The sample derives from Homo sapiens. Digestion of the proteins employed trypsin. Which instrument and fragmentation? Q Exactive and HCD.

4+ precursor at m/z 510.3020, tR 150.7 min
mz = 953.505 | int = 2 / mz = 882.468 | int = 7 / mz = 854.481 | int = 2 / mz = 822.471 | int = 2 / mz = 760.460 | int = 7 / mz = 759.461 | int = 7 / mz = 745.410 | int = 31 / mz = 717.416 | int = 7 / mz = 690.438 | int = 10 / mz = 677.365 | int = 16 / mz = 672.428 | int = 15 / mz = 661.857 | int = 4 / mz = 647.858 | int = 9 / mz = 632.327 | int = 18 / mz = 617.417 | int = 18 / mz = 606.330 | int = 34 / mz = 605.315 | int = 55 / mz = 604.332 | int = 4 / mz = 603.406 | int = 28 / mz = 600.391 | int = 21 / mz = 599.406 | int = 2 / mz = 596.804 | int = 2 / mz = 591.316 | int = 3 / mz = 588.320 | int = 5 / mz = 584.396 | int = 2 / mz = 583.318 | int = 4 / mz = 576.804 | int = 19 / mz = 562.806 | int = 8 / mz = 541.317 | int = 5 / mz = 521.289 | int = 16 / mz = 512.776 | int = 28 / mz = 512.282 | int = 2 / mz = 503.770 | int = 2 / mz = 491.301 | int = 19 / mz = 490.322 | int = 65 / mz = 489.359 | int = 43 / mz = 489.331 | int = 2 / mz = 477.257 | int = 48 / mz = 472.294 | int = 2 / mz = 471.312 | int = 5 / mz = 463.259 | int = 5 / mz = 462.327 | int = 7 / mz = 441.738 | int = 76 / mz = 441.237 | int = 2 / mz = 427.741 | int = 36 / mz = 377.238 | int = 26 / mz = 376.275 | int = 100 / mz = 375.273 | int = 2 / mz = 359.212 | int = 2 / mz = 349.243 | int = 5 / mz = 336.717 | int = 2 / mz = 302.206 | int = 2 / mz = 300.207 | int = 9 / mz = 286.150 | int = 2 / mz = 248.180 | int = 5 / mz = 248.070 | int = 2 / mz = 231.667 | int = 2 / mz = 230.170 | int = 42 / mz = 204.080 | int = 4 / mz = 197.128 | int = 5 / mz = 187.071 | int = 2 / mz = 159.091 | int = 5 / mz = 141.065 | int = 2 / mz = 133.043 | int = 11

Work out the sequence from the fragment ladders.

Precursor m/z = 510.3020, charge = 4+, neutral mass = 2037.179 Da.

The y series goes from the C-terminus, and its starting value is water plus a proton (19.018):
y1 376.275: +357.257 = K(+229.16)
y2 489.359: +113.084 = L/I
y3 617.417: +128.058 = Q
What remains between the final y ion and the whole peptide (MH+)? 1420.77 = a gap (residues unknown)

The b-ion series, read from the N-terminus, with a start of 1.007 (one proton):
b1 359.212: +358.205 = E with the terminal +229.16
b2 472.294: +113.082 = L/I
b3 632.327: +160.033 = C(+57.02)
b4 745.410: +113.083 = L/I
b5 882.468: +137.058 = H
b6 953.505: +71.037 = A

From b 953.505, y 617.417 and the neutral mass: 468.27 = a gap (residues unknown)

Together the steps give (tmt)-ELC(cam)LHA(468.27 Da)QLK(tmt), with each open stretch written as its mass. Read L as L or I.

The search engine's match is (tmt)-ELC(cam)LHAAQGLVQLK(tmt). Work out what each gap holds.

AQGLV accounts for the 468.27 gap (calc. 468.270).
Whole peptide: calculated 2037.181 Da, measured 2037.179.

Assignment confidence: 99%
Identified fragments: [(133.043, "Imm-C(cam)"), (230.170, "cleaved tag"), (359.212, "b1"), (376.275, "y1"), (441.738, "b5^2+"), (472.294, "b2"), (477.257, "b6^2+"), (489.359, "y2"), (503.770, "b7-H2O^2+"), (512.776, "b7^2+"), (576.804, "b8^2+"), (596.804, "b9-NH3^2+"), (599.406, "y3-H2O"), (600.391, "y3-NH3"), (604.332, "a3"), (605.315, "b9^2+"), (617.417, "y3"), (632.327, "b3"), (661.857, "b10^2+"), (717.416, "a4"), (745.410, "b4"), (882.468, "b5"), (953.505, "b6")]
Apparently also in the isolation window: (tmt)-FILSC(cam)ADDK(tmt), 3+, precursor 509.61. Ions: b2 490.322, y2 491.301, b3 603.406, y3 606.330, y4 677.365, b4 690.438